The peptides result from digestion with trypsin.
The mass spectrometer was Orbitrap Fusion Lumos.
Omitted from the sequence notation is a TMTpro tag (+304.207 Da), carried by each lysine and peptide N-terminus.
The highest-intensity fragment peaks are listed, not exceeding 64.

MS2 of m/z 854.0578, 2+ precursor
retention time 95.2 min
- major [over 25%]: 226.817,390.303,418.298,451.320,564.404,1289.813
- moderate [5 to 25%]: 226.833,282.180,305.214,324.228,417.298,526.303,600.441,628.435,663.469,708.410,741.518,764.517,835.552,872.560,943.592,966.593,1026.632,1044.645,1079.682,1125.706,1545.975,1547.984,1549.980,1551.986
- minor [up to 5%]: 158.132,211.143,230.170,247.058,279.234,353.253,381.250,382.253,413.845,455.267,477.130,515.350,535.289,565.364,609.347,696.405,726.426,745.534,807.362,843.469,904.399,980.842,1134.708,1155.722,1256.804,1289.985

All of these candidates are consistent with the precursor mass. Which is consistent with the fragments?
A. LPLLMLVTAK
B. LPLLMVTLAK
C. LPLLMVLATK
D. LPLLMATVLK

D fits best.

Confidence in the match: 0.99
Peak identities: 211.143 [int PL]; 305.214 [intact tag]; 324.228 [int PLL]; 390.303 [a1+]; 418.298 [b1+]; 451.320 [y1+]; 455.267 [int PLLM]; 515.350 [b2+]; 526.303 [int PLLMA]; 564.404 [y2+]; 600.441 [a3+]; 628.435 [b3+]; 663.469 [y3+]; 741.518 [b4+]; 764.517 [y4+]; 835.552 [y5+]; 872.560 [b5+]; 943.592 [b6+]; 966.593 [y6+]; 1026.632 [b7-H2O+]; 1044.645 [b7+]; 1079.682 [y7+]; 1125.706 [b8-H2O+]; 1256.804 [b9+]; 1289.813 [y9+]